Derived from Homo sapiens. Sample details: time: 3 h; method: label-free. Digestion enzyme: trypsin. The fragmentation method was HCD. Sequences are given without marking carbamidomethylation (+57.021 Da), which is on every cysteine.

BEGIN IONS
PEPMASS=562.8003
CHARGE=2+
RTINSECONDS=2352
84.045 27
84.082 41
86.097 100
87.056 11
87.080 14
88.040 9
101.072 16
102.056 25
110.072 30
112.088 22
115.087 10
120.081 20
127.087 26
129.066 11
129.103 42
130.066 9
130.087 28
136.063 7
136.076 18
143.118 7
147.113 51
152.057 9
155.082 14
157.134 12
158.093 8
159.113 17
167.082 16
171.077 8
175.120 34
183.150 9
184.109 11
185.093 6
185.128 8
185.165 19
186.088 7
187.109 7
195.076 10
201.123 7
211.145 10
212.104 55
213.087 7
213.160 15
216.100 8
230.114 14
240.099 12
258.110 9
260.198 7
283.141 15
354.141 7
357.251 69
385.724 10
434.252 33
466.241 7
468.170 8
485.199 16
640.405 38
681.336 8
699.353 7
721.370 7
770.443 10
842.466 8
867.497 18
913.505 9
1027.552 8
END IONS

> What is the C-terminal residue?
The residue is lysine (K).

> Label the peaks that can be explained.
84.082 (immonium K-NH3), 86.097 (immonium L/I), 87.056 (immonium N), 88.040 (immonium D), 129.103 (y1-H2O), 130.087 (y1-NH3), 147.113 (y1), 184.109 (a2), 195.076 (b2-NH3), 212.104 (b2), 260.198 (y2), 283.141 (b3), 357.251 (y3), 468.170 (b5-NH3), 485.199 (b5), 640.405 (y6), 842.466 (y8), 913.505 (y9), 1027.552 (y10)

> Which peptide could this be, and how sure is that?
PNASDPSVPLK (0.99)